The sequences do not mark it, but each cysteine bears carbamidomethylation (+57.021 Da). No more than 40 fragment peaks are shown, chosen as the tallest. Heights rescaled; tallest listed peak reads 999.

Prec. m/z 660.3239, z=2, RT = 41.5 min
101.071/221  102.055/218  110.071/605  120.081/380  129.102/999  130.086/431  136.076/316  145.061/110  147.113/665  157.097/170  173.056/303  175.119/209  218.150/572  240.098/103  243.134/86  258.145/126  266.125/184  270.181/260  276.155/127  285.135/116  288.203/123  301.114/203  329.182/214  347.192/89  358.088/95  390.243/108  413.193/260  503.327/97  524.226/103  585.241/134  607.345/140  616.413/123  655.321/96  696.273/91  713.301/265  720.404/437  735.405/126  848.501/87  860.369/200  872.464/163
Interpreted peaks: 101.071 is immonium Q; 102.055 is immonium E; 110.071 is immonium H; 120.081 is immonium F; 129.102 is y1-H2O; 130.086 is y1-NH3; 145.061 is a1; 147.113 is y1; 173.056 is b1; 218.150 is y2; 243.134 is internal-LE; 266.125 is internal-HQ; 285.135 is internal-FH; 301.114 is b2; 329.182 is y3-H2O; 347.192 is y3; 413.193 is internal-QFH; 585.241 is b4; 607.345 is y5; 696.273 is b5-NH3; 713.301 is b5; 735.405 is y6; 860.369 is b6; 872.464 is y7
Suggested sequence: [Carbamyl]-EQFHQFLEAK (confidence 99%)
Precursor error: +2.0 ppm
Protein: tRNA-dihydrouridine(47) synthase [NAD(P)(+)]-like (DUS3L, Q96G46)
Organism: Homo sapiens
Observed mass: 1318.633 Da

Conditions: Taxon: Homo sapiens. Experimental condition: clinical group: histologically normal; time: adult; material: CD4+ T cells; extract: basic reversed-phase peptide fractionation; method: basic reversed-phase fractionation, LTQ Orbitrap Velos; fraction: 05. The digestion used trypsin. Dissociation method: HCD.